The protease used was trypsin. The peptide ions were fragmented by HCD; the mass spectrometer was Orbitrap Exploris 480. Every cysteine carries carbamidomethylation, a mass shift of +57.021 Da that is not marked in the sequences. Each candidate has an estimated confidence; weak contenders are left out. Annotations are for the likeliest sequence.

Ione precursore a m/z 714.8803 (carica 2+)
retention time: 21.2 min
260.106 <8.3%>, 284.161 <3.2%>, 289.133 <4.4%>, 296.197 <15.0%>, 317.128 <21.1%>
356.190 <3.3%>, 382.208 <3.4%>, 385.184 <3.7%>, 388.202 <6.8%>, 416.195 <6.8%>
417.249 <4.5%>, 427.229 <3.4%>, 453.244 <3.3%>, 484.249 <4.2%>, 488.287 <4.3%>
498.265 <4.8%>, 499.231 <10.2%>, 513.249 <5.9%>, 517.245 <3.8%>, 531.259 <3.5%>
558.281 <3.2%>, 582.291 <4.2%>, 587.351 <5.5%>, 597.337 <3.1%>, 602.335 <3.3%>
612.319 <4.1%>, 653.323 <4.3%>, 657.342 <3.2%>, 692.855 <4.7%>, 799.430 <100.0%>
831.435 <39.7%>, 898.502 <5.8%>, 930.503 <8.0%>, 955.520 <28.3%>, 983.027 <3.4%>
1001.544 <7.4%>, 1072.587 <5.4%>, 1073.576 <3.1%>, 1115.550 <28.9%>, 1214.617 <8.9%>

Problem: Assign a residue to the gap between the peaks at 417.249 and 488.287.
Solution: They sit 71.038 apart, and that matches alanine (A) (residue mass 71.037).

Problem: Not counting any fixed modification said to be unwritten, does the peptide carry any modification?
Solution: Nope.

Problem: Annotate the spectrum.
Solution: y5 = 417.249; y6 = 488.287; y7 = 587.351; y9 = 799.430; y10 = 898.502; y11 = 955.520; y12 = 1115.550; y12^2+ = 558.281; y13 = 1214.617; b5 = 531.259; b3-18 = 296.197; b5-18 = 513.249; b6-18 = 612.319; int(VC) = 260.106; int(VCG) = 317.128; int(VCGV) = 416.195

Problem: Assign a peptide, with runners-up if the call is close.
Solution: ITVCGVPDVAGAAAK (confidence 99%)

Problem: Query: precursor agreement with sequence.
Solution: Calc. m/z 714.8794, error +1.3 ppm.